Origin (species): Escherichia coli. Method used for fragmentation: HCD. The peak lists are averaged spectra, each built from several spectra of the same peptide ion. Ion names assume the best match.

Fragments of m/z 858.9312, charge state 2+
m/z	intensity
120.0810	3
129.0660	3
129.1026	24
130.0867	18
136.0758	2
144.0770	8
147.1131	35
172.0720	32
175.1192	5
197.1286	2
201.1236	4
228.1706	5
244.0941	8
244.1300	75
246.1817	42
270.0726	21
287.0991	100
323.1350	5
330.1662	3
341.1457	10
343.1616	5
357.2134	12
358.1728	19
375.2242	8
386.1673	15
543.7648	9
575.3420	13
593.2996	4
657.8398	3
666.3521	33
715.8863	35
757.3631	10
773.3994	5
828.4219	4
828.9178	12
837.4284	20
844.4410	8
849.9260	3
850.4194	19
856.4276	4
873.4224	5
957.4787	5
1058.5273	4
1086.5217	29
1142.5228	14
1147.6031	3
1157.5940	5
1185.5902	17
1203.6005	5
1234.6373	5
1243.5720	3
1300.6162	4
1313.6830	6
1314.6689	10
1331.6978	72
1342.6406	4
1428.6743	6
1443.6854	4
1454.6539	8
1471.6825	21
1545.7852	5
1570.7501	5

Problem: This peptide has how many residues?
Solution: 15 residues.

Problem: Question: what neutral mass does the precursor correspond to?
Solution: (m/z − 1.00728) × 2 = 1715.848 Da.

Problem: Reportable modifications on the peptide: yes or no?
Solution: Yes: carbamylation on the N-terminus.

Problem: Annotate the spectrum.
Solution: [(147.1131, "y1 +K"), (246.1817, "y2 +V"), (375.2242, "y3 +E"), (575.3420, "y5 +TV"), (844.4410, "y8 +PGD"), (1147.6031, "y10 +FR"), (1234.6373, "y11 +S"), (1331.6978, "y12 +P"), (666.3521, "y12^2"), (715.8863, "y13^2 +V"), (1545.7852, "y14 +D"), (773.3994, "y14^2"), (172.0720, "b1 +(carb)-Q"), (287.0991, "b2 +D"), (386.1673, "b3 +V"), (873.4224, "b7"), (1142.5228, "b10 +PGD"), (1243.5720, "b11 +T"), (1342.6406, "b12 +V"), (1471.6825, "b13 +E"), (1570.7501, "b14 +V"), (129.1026, "y1-H2O"), (130.0867, "y1-NH3"), (228.1706, "y2-H2O"), (357.2134, "y3-H2O"), (1313.6830, "y12-H2O"), (1314.6689, "y12-NH3"), (657.8398, "y12-NH3^2"), (270.0726, "b2-NH3"), (1454.6539, "b13-NH3"), (144.0770, "a1"), (358.1728, "a3"), (1443.6854, "a13"), (849.9260, "precursor-H2O^2"), (850.4194, "precursor-NH3^2"), (197.1286, "internal-VP"), (201.1236, "internal-TV"), (330.1662, "internal-TVE"), (120.0810, "immonium F")]

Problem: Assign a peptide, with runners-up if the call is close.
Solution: (carb)-QDVPSFRPGDTVEVK
Probability: 0.99

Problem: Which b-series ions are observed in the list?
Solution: b1, b2, b3, b7, b10, b11, b12, b13 and b14.